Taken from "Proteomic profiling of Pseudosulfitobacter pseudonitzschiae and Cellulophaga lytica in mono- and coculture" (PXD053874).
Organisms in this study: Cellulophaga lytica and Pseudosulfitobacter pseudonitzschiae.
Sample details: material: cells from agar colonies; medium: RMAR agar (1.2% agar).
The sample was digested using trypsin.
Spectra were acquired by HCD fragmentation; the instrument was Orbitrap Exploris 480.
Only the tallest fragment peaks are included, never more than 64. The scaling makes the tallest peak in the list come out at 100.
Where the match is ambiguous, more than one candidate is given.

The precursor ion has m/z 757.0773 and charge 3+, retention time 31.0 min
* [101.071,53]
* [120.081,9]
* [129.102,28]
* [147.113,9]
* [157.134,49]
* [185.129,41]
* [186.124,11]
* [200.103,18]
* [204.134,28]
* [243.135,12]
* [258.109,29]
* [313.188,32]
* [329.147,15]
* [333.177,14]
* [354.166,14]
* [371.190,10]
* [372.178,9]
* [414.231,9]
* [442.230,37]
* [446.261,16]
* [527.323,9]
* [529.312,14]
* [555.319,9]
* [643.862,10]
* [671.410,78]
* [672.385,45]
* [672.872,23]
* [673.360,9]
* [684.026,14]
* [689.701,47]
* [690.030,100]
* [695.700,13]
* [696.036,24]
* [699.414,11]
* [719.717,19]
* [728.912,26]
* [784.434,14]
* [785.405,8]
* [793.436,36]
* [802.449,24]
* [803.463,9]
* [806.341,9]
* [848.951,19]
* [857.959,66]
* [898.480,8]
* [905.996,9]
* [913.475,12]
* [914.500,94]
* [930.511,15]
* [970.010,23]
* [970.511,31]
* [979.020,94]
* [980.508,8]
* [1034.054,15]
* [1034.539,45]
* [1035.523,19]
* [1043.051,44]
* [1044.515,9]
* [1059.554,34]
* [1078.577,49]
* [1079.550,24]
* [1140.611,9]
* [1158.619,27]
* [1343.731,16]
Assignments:
- y1 +K, 147.113
- y2 +G, 204.134
- y3 +E, 333.177
- y4 +L, 446.261
- y6 +PK, 671.410
- y7 +M, 802.449
- y8 +Q, 930.511
- y9 +E, 1059.554
- y10 +V, 1158.619
- y11++ +K, 643.862
- y12 +G, 1343.731
- y13++ +L, 728.912
- y14++ +E, 793.436
- y15++ +E, 857.959
- y16++ +L, 914.500
- y17++ +E, 979.020
- y18++ +Q, 1043.051
- y18+++, 695.700
- y19++ +A, 1078.577
- b2 +LA, 185.129
- b3 +Q, 313.188
- b4 +E, 442.230
- b5 +L, 555.319
- y1-H2O, 129.102
- y2-H2O, 186.124
- y7-H2O, 784.434
- y8-NH3, 913.475
- y10-H2O, 1140.611
- y15-H2O++, 848.951
- y17-H2O++, 970.010
- y17-NH3++, 970.511
- y18-H2O++, 1034.054
- y18-NH3++, 1034.539
- a2, 157.134
- a5, 527.323
- AQ internal, 200.103
- EL internal, 243.135
- QE internal, 258.109
- AQE internal, 329.147
- ELE-H2O internal, 354.166
- QEL internal, 371.190
- ELE internal, 372.178
- imm(Q), 101.071
- y18+++ iso1, 696.036
Candidate: LAQELEELGKVEQMPKLEGK
ID confidence: confident, 99%
Other contenders: none close
Modifications: none; Theoretical neutral mass: 2268.2035 Da; Precursor error: +2.9 ppm; Intensity explained: 76%; Backbone bonds with an ion: 18 of 19